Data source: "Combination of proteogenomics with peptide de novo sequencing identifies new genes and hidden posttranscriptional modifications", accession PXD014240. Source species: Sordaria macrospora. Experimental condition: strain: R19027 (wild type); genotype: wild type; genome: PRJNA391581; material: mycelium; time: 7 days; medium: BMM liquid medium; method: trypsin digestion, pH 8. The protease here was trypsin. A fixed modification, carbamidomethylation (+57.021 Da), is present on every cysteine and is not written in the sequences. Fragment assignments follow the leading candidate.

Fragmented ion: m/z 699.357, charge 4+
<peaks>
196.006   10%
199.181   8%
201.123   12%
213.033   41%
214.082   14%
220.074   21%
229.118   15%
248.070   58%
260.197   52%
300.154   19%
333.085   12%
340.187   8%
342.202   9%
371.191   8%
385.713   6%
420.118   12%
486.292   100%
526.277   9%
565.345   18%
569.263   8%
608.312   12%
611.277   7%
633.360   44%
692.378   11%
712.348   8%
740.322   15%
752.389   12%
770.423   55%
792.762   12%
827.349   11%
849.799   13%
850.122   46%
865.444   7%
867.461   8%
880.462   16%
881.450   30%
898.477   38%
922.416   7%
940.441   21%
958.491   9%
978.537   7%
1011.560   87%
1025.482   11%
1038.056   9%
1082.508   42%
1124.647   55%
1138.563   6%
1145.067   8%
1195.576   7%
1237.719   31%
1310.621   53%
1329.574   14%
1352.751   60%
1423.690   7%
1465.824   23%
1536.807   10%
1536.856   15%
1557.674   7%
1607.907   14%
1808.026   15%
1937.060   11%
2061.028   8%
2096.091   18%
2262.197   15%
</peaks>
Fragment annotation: 260.197 y2 +LK; 486.292 y4 +PE; 633.360 y5 +F; 770.423 y6 +H; 385.713 y6(2+); 898.477 y7 +Q; 1011.560 y8 +L; 1124.647 y9 +L; 1237.719 y10 +L; 1352.751 y11 +D; 1465.824 y12 +I; 1536.856 y13 +A; 1607.907 y14 +A; 1808.026 y16 +SL; 1937.060 y17 +E; 2262.197 y20 +STH; 248.070 b2 +SC; 420.118 b4 +GD; 1329.574 b13; 1557.674 b15 +ID; 880.462 y7-H2O; 881.450 y7-NH3; 220.074 a2; 201.123 internal-IS; 229.118 internal-DI; 300.154 internal-AID; 333.085 internal-CGD; 340.187 internal-PEL; 342.202 internal-IDL; 371.191 internal-AAID; 526.277 internal-LQHF
Peptide call: SCGDISTHESLAAIDLLLQHFPELK [near certain]
Calculated monoisotopic mass: 2793.4007 Da; Matched intensity: 64%; Bonds covered: 17 of 24; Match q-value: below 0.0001; Source protein: Phosphoketolase (SMACR_06396, A0A8S8ZI62); Precursor neutral mass: 2793.399 Da; Peptide ends: one end was not made by the enzyme